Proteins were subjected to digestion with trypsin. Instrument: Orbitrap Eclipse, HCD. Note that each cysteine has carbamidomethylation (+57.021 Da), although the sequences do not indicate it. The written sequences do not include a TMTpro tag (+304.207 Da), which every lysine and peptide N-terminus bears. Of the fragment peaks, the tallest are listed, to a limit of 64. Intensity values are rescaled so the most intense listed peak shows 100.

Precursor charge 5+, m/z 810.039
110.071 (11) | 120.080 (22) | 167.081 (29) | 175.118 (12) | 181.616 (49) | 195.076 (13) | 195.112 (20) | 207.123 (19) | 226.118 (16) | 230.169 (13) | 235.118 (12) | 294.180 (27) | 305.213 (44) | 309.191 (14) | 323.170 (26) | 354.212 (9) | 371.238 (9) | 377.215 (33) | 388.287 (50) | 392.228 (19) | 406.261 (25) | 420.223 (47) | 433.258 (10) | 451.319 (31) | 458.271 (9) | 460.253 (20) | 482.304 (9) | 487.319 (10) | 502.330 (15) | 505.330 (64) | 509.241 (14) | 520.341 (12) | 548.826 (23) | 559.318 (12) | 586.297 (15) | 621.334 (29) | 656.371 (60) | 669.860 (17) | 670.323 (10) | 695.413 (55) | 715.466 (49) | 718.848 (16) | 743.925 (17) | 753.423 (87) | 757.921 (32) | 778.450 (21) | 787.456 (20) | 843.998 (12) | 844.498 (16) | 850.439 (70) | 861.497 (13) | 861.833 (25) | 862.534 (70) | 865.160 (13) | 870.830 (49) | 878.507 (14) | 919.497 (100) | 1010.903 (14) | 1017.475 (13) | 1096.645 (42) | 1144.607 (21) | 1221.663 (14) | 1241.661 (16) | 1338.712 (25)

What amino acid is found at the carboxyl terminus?
Arginine (R).

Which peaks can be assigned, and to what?
y1 +R 175.118
y3 +PV 371.238
y4 +S 458.271
y5 +T 559.318
y6 +P 656.371
y7 +P 753.423
y7²⁺ 377.215
y9 +PS(+79.97) 1017.475
y9²⁺ 509.241
y12²⁺ +PPQ 670.323
y13²⁺ +P 718.848
b1 +T 406.261
b2 +V 505.330
b4 +PL 715.466
b5 +F 862.534
b7 +PH 1096.645
b7²⁺ 548.826
b10²⁺ +PPV 695.413
b12²⁺ +PS 787.456
b13²⁺ +L 843.998
b19³⁺ 870.830
y3-NH3 354.212
y9-H3PO4 919.497
y9-H3PO4²⁺ 460.253
y11-H3PO4 1144.607
y12-H3PO4 1241.661
y12-H3PO4²⁺ 621.334
y13-H3PO4 1338.712
y13-H3PO4²⁺ 669.860
b2-H2O 487.319
b12-H2O²⁺ 778.450
b14-H2O²⁺ 878.507
PP internal 195.112
PH-CO internal 207.123
PQ internal 226.118
PH internal 235.118
PPV internal 294.180
PPQ internal 323.170
PPPQ internal 420.223
SK-H2O internal 502.330
SK internal 520.341
imm. H 110.071
imm. F 120.080
tag ion 305.213
b13²⁺+i 844.498

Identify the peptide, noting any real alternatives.
TVPLFPHPPVPSLSTSESKPPPQPS(+79.97)PPTSPVR
P(correct): 99%

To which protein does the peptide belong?
Pleckstrin homology domain-containing family A member 7 (PLEKHA7, Q6IQ23), residues 843 to 874.

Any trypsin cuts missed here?
Missed cleavages: none.

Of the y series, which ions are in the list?
y1, y3, y4, y5, y6, y7, y9, y12 and y13.